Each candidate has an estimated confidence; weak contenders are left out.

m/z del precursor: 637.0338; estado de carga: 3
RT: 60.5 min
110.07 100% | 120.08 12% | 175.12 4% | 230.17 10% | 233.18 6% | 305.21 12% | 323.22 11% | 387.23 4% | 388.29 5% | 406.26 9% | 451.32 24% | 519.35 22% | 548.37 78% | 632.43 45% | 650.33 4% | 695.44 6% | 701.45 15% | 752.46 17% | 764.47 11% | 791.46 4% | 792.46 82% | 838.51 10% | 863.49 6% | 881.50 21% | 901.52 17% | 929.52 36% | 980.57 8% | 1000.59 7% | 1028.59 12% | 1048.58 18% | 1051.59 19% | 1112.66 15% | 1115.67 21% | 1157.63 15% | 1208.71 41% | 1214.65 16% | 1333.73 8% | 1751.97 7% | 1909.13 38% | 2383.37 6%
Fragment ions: y1+ +K[TMTpro] (451.32); y2+ +P (548.37); y3+ +F (695.44); y4+ +G (752.46); y5+ +E (881.50); y6+ +V (980.57); b1+ +[TMTpro]-T (406.26); b2+ +I (519.35); b3+ +I (632.43); b4+ +C[Carbamidomethyl] (792.46); b5+ +H (929.52); b6+ +V (1028.59); b7+ +E (1157.63); b8+ +G (1214.65); y5-H2O+ (863.49); a4+ (764.47); a5+ (901.52); a6+ (1000.59); immonium H (110.07); immonium F (120.08); whole tag (305.21)
Possible sequences:
1. [TMTpro]-TIIC[Carbamidomethyl]HVEGFPK[TMTpro] (99%)
Modifications: a TMTpro tag on the N-terminus, carbamidomethylation on C4 and a TMTpro tag on K11
Formula: C75[13C]14H143N17[15N]4O22S
Calculated mass: 1908.0788 Da
Share of listed intensity explained: 69%
Cleavages seen: 10 of 10
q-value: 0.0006
Protein match: CD166 antigen (Alcam, O35112)
Stretches of unproven order: none

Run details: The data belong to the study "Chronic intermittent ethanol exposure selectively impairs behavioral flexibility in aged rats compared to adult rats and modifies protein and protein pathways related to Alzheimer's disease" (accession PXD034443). Organism of origin: Rattus norvegicus. The protease used was trypsin. The measurements were made on Q Exactive HF.